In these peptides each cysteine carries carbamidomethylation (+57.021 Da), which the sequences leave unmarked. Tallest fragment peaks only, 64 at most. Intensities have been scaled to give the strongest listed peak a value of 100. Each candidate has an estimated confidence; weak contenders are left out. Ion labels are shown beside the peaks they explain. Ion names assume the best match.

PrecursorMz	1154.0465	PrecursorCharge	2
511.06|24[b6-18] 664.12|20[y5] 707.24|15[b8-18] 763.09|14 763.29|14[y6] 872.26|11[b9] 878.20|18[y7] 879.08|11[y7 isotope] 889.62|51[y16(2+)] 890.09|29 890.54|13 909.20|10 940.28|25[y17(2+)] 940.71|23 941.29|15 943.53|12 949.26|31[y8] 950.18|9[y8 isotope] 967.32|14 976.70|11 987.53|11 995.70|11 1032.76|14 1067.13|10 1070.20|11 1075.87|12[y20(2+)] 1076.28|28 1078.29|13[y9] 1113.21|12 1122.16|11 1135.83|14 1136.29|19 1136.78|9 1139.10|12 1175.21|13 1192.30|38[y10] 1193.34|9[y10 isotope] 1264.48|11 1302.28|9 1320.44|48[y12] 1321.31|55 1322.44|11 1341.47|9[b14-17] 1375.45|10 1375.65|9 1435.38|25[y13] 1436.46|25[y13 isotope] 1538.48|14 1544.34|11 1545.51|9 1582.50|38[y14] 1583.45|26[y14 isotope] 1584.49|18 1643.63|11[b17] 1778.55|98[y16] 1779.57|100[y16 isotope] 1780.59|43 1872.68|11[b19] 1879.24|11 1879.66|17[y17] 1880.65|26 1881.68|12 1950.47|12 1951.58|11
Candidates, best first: {"GVSIATPVFDGANEADVNDM(+15.99)LR": "secure"}
PTMs: oxidation on M20
Molecular formula: C97H155N27O36S
Bonds covered: 13 of 21
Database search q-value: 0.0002
Order not shown by the fragments: G1-V2, S3-A5, P7-V8, G11-A12, N18-D19, M20-R22

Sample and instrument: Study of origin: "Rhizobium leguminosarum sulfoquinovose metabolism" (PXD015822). The sample analysed here came from Rhizobium cf. leguminosarum. Protein digestion was performed with trypsin. Acquired on LTQ Orbitrap Elite with CID. Fragment m/z values are accurate only to about 0.5.